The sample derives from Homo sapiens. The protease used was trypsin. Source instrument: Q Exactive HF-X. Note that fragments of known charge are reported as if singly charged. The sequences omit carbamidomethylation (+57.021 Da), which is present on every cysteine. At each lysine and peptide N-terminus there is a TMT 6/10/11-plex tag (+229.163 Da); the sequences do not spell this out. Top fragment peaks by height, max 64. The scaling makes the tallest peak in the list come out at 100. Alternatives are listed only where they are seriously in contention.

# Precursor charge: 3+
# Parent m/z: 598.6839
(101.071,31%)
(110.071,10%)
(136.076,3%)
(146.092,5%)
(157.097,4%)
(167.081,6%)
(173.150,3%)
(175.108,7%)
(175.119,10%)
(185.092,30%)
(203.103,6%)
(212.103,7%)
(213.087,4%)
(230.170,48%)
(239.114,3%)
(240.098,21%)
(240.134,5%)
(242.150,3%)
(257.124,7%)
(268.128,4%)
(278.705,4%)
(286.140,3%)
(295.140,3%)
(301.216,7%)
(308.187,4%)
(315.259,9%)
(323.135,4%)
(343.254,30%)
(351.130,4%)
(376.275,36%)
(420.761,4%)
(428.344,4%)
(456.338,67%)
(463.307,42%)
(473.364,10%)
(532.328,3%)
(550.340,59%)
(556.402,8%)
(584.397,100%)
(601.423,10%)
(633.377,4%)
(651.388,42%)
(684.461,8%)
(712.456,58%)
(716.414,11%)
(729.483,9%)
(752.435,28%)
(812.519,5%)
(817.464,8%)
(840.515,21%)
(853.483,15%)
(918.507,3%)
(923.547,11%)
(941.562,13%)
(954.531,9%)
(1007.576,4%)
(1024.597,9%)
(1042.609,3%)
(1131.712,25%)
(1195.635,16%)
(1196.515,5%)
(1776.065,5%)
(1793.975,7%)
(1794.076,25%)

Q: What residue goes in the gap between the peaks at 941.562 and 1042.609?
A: Taking the difference yields 101.047, in agreement with threonine (T), residue mass 101.048.

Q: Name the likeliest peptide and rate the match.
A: LLQQQTTTTSSK (confident, 99%)

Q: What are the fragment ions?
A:
101.071 immonium Q
175.108 int TT-CO
185.092 int TT-H2O
203.103 int TT
230.170 cleaved tag
242.150 int LQ
257.124 int QQ
315.259 a1
343.254 b1
376.275 y1
428.344 a2
456.338 b2
463.307 y2
532.328 y3-H2O
550.340 y3
556.402 a3
584.397 b3
633.377 y4-H2O
651.388 y4
684.461 a4
712.456 b4
752.435 y5
812.519 a5
840.515 b5
853.483 y6
923.547 b6-H2O
941.562 b6
954.531 y7
1024.597 b7-H2O
1042.609 b7

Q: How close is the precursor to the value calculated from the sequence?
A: The computed m/z is 598.6840; the error is therefore -0.1 ppm.

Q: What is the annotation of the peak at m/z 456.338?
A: The peak at m/z 456.338 comes from b2, that is, the first 2 residues (LL), charge 1+.

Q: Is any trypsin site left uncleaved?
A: None.